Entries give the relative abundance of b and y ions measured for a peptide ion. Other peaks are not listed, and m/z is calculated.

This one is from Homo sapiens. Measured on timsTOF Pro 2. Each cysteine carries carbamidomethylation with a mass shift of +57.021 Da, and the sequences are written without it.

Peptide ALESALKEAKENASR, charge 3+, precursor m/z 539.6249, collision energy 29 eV
333.188	338	y3
516.775	184	y9^2
576.274	569	y5
585.324	184	b6
608.836	415	y11^2
652.352	369	y12^2
713.419	999	b7
716.873	461	y13^2
775.406	968	y7
904.448	830	y8
1032.543	184	y9

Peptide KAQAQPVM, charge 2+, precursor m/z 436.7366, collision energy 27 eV
328.198	201	b3
346.180	218	y3
399.235	462	b4
527.294	999	b5
624.346	109	b6
723.415	285	b7

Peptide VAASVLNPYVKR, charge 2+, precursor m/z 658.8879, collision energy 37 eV
303.214	320	y2
329.182	531	b4
402.282	281	y3
428.250	468	b5
565.346	258	y4
662.398	999	y5
776.441	219	y6
889.525	203	y7
988.594	156	y8
1075.626	86	y9
1146.663	187	y10

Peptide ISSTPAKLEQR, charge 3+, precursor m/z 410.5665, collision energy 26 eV
303.178	933	y2
337.203	552	y5^2
372.722	421	y6^2
421.248	329	y7^2
432.220	776	y3
528.290	592	b10^2
545.304	999	y4
557.293	434	b6
558.804	145	y10^2
673.399	486	y5
685.388	131	b7
744.436	644	y6
841.489	907	y7

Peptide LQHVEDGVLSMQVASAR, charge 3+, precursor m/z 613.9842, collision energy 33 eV
246.156	143	y2
316.180	29	y6^2
333.188	190	y3
379.209	349	b3
390.188	27	b7^2
404.225	699	y4
439.722	284	b8^2
478.277	170	b4
481.758	45	y9^2
496.264	94	b9^2
503.294	999	y5
531.292	67	y10^2
539.780	76	b10^2
605.300	87	b11^2
607.320	96	b5
631.352	831	y6
722.347	105	b6
762.393	297	y7
779.368	353	b7
833.417	139	b16^2
849.425	340	y8
878.437	490	b8
962.509	139	y9
991.521	143	b9
1061.577	105	y10
1078.553	110	b10
1118.599	51	y11
1209.593	25	b11
1233.626	25	y12
1362.668	51	y13

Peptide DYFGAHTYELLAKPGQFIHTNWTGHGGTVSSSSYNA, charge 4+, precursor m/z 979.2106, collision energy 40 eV
279.098	339	b2
367.161	169	y3
454.193	203	y4
483.187	169	b4
541.225	863	y5
554.225	830	b5
628.257	390	y6
691.283	999	b6
715.289	372	y7
863.377	880	y17^2
972.427	356	y10
1026.515	880	b18^2
1084.437	677	b9
1154.522	423	y22^2
1203.049	677	y23^2
1267.096	372	y24^2
1302.615	847	y25^2
1310.605	288	b11
1324.576	186	y14
1381.642	186	b12
1509.737	390	b13

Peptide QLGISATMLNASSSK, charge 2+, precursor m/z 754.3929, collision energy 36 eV
242.150	376	b2
299.171	431	b3
321.177	301	y3
408.209	705	y4
412.255	260	b4
479.246	459	y5
499.287	178	b5
570.325	308	b6
593.289	999	y6
671.372	137	b7
706.373	157	y7
837.413	438	y8
938.461	637	y9
1009.498	240	y10
1096.530	561	y11
1100.577	267	b11
1209.614	68	y12
1266.636	417	y13
1379.720	75	y14